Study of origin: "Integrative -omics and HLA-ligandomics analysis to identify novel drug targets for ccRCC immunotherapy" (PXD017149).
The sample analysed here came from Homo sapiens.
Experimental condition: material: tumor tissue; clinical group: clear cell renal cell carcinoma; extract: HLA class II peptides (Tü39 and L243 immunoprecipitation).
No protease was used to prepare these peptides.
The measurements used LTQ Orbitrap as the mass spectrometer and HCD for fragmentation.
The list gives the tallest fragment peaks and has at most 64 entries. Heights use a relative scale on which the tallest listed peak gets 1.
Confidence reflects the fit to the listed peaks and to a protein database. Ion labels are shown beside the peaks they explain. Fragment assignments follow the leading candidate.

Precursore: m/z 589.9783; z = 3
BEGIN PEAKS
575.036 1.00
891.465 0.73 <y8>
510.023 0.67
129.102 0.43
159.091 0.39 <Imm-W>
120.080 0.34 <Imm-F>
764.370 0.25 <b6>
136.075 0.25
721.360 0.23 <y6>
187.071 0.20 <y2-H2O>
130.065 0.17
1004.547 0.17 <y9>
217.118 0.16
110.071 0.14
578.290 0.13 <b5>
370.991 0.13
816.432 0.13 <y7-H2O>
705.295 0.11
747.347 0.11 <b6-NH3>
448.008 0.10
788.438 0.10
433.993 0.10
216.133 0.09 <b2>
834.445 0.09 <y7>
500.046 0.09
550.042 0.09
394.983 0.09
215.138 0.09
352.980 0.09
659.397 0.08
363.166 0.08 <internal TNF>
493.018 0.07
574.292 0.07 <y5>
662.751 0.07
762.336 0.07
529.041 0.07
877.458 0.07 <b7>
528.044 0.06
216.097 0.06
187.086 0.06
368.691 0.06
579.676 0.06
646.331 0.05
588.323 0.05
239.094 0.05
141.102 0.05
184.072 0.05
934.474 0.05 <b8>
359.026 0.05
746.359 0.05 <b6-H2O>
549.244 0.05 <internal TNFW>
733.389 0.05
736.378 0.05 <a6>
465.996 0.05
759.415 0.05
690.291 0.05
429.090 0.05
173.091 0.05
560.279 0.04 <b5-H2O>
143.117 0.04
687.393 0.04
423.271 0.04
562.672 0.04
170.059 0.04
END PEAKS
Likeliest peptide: SKTNFWIGLFRNVEG
Probability: 0.99
Molecular formula: C82H122N22O22
Mass error: +1.5 ppm
Bonds covered: 7 of 14
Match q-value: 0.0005
Source protein: Macrophage mannose receptor 1 (MRC1, P22897)
Location: 1291-1305
Species: Homo sapiens
Neutral mass: 1766.913 Da